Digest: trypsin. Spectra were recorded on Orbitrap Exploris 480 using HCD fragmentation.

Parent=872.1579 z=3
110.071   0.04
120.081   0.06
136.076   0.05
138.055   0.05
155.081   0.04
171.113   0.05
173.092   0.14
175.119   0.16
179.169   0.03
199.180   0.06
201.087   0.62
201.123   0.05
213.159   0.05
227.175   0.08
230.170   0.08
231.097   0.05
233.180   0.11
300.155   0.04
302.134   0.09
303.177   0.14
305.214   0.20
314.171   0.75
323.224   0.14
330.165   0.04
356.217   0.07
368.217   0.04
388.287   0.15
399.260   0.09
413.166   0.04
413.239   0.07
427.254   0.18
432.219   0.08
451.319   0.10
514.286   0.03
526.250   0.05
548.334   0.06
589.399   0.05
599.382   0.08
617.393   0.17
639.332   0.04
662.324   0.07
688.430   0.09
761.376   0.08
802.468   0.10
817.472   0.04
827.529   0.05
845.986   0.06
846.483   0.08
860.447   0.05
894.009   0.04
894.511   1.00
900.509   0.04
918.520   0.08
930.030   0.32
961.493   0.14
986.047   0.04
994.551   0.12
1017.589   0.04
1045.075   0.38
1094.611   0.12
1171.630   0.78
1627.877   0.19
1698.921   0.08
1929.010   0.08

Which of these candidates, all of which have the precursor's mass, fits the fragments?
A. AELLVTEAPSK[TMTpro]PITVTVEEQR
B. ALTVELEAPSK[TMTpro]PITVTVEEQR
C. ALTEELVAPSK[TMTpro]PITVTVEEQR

The answer is A.

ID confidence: almost certain
Ions assigned: a2 = 173.092, y1 = 175.119, internal-LL-CO = 199.180, b2 = 201.087, internal-VT = 201.123, internal-LV = 213.159, internal-LL = 227.175, internal-TE = 231.097, internal-TEA = 302.134, y2 = 303.177, intact tag = 305.214, b3 = 314.171, internal-VTE = 330.165, internal-ELL = 356.217, a4 = 399.260, b4 = 427.254, y3 = 432.219, internal-PSK[TMTpro]-H2O = 599.382, internal-PSK[TMTpro] = 617.393, internal-APSK[TMTpro] = 688.430, y6 = 761.376, y11(2+) = 802.468, internal-PSK[TMTpro]PI = 827.529, y12(2+) = 845.986, y12(2+) isotope = 846.483, y7 = 860.447, y13(2+) = 894.511, y14(2+) = 930.030, y8 = 961.493, y15-NH3(2+) = 986.047, y15(2+) = 994.551, y16(2+) = 1045.075, y17(2+) = 1094.611, y10 = 1171.630